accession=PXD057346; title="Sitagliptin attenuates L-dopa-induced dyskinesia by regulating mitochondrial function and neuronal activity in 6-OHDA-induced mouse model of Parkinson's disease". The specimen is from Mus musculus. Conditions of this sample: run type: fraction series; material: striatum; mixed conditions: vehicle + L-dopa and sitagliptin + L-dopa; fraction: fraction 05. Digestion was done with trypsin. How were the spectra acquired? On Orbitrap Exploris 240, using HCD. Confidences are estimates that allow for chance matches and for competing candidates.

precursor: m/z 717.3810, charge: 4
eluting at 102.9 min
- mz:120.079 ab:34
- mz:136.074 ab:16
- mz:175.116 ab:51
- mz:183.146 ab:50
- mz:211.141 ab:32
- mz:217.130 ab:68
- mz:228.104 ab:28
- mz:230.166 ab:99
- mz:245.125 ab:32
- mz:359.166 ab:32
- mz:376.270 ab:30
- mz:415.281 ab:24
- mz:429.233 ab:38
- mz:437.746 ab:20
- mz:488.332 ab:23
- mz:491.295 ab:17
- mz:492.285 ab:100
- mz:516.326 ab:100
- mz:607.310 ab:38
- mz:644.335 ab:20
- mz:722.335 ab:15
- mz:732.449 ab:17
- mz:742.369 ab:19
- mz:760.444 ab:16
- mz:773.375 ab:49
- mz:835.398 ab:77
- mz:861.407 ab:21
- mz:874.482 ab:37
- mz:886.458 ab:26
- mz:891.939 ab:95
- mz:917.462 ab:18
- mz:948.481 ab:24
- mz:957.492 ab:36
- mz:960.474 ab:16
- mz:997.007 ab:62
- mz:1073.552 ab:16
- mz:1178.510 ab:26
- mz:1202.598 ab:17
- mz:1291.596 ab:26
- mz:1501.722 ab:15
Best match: TGK(tmt)PFNPLLGETYELVRDDLGFR
Certainty: secure, 99%
Modified residues: a TMT 6/10/11-plex tag on K3
Formula: C128[13C]4H205N32[15N]O38
Calculated monoisotopic mass: 2865.5228 Da
Matched intensity: 80%
Source protein: Oxysterol-binding protein-related protein 1 (Osbpl1a, Q91XL9)
Position in protein: 621-643
Neutral mass: 2865.495 Da
Residues whose order the peaks leave open: T1-K3, P4-F5, G10-E11, T12-R17, L20-F22
Fragment ions:
y1 175.116
y4 492.285
y5 607.310
y6 722.335
y12 2+ 742.369
y14 2+ 835.398
y15 2+ 891.939
y16 2+ 948.481
y17 2+ 997.007
b3 516.326
b5 760.444
b6 874.482
b6 2+ 437.746
y7-NH3 861.407
y8-NH3 960.474
y9-NH3 1073.552
y10-NH3 1202.598
b6-NH3 2+ 429.233
a3 488.332
a5 732.449
internal PL-CO 183.146
internal PL 211.141
internal PF-CO 217.130
internal PF 245.125
internal PFN 359.166
internal GK(tmt) 415.281
immonium F 120.079
immonium Y 136.074
cleaved tag 230.166